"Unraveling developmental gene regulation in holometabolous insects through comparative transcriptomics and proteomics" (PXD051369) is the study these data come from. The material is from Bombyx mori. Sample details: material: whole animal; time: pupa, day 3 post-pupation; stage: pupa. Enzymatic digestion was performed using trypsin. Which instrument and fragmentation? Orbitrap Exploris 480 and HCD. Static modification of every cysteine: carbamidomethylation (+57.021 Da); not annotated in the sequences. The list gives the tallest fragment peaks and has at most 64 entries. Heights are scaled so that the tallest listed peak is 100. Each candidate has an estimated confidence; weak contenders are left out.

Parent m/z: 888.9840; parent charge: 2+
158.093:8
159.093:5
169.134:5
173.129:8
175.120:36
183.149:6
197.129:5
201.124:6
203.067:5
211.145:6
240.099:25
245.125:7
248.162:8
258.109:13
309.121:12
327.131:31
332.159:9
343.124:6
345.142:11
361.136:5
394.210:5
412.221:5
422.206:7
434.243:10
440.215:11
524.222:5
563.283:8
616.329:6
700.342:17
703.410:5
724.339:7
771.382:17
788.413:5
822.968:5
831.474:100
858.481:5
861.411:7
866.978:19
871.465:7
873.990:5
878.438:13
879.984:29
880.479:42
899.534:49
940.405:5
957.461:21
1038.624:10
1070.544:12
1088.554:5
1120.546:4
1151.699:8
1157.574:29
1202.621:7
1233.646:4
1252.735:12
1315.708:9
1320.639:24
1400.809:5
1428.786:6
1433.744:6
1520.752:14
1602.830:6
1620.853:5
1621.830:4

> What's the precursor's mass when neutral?
Take the m/z, subtract 1.00728, multiply what remains by 2, and you get 1775.953 Da.

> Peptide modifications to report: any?
No, there is none to report.

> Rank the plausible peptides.
DSTGFTLRPVAGLLSSR
Probability correct: 99%

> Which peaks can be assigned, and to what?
[(175.12, "y1"), (703.41, "y7"), (899.53, "y9"), (831.47, "y16++"), (203.07, "b2"), (361.14, "b4"), (878.44, "b8"), (1202.62, "b12"), (1315.71, "b13"), (1428.79, "b14"), (158.09, "y1-NH3"), (245.13, "y2-NH3"), (332.16, "y3-NH3"), (1151.70, "y11-NH3"), (1252.74, "y12-NH3"), (343.12, "b4-H2O"), (861.41, "b8-NH3"), (879.98, "precursor-H2O++"), (880.48, "precursor-NH3++"), (169.13, "internal PV-CO"), (173.13, "internal LS-CO"), (197.13, "internal PV"), (201.12, "internal LS")]

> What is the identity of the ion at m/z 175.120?
The peak at m/z 175.120 is y1: the last residue (R), charge 1+.

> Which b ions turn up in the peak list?
b2, b4, b8, b12, b13 and b14.

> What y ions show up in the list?
y1, y7, y9 and y16.

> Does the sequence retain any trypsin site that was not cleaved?
No missed cleavages.